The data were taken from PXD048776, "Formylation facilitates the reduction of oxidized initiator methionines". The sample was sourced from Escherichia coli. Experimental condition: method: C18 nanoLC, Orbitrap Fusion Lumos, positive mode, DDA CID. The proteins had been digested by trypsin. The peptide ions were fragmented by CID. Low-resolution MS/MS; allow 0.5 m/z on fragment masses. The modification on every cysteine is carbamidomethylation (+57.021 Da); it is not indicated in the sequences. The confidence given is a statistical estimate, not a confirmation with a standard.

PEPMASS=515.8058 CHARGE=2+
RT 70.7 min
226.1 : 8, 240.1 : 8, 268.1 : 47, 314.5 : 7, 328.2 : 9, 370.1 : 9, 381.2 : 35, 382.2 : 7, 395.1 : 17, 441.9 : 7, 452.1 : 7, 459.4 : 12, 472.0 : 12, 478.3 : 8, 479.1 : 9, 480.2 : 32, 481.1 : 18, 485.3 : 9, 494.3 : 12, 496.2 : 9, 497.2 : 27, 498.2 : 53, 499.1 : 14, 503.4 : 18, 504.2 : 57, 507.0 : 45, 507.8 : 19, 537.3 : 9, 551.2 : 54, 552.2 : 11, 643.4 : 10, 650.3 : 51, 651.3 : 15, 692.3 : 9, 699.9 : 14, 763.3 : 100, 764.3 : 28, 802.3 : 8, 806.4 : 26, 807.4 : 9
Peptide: [Delta:H(2)C(2)]-LQLVGVGYR (confidence 80%)
Fragment annotation: 763.3 y7; 551.2 y5; 650.3 y6; 268.1 b2; 507.0 p-H2O(2+); 381.2 b3; 480.2 b4; 764.3 y7 isotope; 395.1 y3; 651.3 y6 isotope; 494.3 y4; 552.2 y5 isotope; 537.3 b5; 240.1 a2; 452.1 a4